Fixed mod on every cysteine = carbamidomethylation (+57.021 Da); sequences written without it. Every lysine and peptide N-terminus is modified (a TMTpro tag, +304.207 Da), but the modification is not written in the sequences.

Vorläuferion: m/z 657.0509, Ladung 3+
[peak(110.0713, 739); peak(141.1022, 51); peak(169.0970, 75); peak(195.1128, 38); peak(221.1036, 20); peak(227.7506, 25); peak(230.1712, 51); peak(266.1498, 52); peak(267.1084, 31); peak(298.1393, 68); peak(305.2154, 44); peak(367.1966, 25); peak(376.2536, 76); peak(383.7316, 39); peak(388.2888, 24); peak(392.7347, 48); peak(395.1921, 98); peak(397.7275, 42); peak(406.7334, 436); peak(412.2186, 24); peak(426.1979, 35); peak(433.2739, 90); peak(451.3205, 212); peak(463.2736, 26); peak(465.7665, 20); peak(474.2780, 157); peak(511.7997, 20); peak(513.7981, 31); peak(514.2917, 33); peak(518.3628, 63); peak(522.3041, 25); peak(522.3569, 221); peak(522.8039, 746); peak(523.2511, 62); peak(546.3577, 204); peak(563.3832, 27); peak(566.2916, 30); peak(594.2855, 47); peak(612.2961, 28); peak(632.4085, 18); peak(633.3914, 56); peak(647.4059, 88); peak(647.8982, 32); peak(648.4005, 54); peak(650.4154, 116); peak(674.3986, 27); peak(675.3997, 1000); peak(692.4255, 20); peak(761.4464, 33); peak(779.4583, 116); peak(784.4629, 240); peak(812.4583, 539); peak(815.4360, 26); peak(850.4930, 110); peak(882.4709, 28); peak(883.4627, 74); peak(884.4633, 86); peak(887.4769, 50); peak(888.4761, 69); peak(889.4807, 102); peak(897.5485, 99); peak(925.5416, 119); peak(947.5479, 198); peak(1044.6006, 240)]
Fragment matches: {"451.3205": "y1 +K", "522.3569": "y2 +A", "650.4154": "y3 +Q", "779.4583": "y4 +E", "850.4930": "y5 +A", "947.5479": "y6 +P", "474.2780": "y6++", "1044.6006": "y7 +P", "522.8039": "y7++", "376.2536": "b1 +A", "433.2739": "b2 +G", "546.3577": "b3 +L", "675.3997": "b4 +E", "812.4583": "b5 +H", "406.7334": "b5++", "925.5416": "b6 +L", "463.2736": "b6++", "511.7997": "b7++ +P", "632.4085": "y3-H2O", "633.3914": "y3-NH3", "761.4464": "y4-H2O", "465.7665": "y6-NH3++", "513.7981": "y7-H2O++", "514.2917": "y7-NH3++", "397.7275": "b5-H2O++", "518.3628": "a3", "647.4059": "a4", "784.4629": "a5", "897.5485": "a6", "141.1022": "internal PA-CO", "169.0970": "internal PA", "195.1128": "internal PP", "266.1498": "internal PPA", "267.1084": "internal EH", "298.1393": "internal PAE", "395.1921": "internal PPAE", "426.1979": "internal PAEQ", "523.2511": "internal PPAEQ", "594.2855": "internal PPAEQA", "110.0713": "immonium H", "305.2154": "cleaved tag"}
Peptide matches:
- AGLEHLPPAEQAK [near certain]
Elemental formula: C76[13C]14H147N19[15N]4O25; Calculated mass: 1968.1290 Da; Error: +1.0 ppm; Intensity explained: 88%; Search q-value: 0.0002; Protein's organism: Homo sapiens; Measured neutral mass: 1968.131 Da; Residues the ladder does not order: none

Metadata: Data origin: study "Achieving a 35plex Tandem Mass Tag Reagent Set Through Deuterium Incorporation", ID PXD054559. The analysed material came from Homo sapiens. The protein sample was treated with trypsin for digestion. Fragment ions were generated by HCD.